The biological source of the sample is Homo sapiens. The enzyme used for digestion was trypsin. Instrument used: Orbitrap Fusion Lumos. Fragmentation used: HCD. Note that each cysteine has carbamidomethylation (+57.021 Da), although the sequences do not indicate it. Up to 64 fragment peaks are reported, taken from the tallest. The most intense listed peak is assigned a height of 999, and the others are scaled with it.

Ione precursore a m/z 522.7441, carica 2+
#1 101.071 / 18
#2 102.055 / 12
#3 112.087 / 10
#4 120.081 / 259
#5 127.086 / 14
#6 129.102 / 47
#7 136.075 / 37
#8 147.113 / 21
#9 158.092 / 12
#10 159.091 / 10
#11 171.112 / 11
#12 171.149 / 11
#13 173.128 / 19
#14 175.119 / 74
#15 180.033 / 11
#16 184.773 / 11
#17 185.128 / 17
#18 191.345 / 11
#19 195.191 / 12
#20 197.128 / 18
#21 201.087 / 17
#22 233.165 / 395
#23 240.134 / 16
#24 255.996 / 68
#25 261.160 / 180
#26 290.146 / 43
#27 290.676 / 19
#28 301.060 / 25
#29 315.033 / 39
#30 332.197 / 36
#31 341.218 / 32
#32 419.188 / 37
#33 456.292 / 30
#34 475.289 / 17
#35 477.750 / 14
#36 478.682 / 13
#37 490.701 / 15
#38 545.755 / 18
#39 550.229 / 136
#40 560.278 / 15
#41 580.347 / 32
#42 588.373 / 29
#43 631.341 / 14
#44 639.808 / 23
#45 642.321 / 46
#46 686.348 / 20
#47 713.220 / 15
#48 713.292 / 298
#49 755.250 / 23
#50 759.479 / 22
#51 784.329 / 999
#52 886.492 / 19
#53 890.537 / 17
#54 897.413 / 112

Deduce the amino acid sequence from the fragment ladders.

At charge 2+, a precursor m/z of 522.7441 gives a neutral mass of 1043.474 Da.

y ladder (C-terminus first), start = water + proton (19.018):
y1 175.119: +156.101 = R
y2 290.146: +115.027 = D
y3 419.188: +129.042 = E
y4 550.229: +131.041 = M
y5 713.292: +163.063 = Y
y6 784.329: +71.037 = A
y7 897.413: +113.084 = L/I
Going from the last y ion to the whole peptide (MH+): 147.07 = F

The b ions, taken from the N-terminus, build up from a proton (1.007):
b2 261.160: +260.153 = a mass that would fit F + L/I
b3 332.197: +71.037 = A

The assignment is FLAYMEDR, and calculation gives its mass as 1043.475 Da. The ladders do not distinguish L from I.

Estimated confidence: high, 99%
Annotated peaks: 175.119 [y1], 290.146 [y2], 419.188 [y3], 550.229 [y4], 713.292 [y5], 784.329 [y6], 897.413 [y7], 261.160 [b2], 332.197 [b3], 158.092 [y1-NH3], 233.165 [a2], 185.128 [LA internal], 102.055 [immonium E], 112.087 [immonium R-NH3], 120.081 [immonium F], 136.075 [immonium Y]